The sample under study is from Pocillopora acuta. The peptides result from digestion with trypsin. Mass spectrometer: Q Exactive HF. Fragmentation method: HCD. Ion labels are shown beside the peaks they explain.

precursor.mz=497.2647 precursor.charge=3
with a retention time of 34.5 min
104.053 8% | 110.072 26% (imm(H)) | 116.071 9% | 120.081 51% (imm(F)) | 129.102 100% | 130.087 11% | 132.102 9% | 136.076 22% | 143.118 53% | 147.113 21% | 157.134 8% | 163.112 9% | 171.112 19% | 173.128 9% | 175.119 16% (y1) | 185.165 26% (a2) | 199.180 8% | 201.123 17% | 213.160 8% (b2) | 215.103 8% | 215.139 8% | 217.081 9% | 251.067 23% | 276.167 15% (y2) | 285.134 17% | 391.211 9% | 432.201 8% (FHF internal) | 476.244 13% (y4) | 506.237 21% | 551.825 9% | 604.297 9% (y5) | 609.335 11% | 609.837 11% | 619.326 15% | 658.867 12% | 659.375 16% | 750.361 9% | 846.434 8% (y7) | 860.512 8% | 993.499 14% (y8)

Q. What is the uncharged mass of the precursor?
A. Mass (neutral) 1488.772 Da, computed as (m/z − 1.00728) × 3.

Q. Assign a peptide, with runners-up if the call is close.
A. VIFHFLEQAETR (0.99)

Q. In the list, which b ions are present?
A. b2.

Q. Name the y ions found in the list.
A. y1, y2, y4, y5, y7 and y8.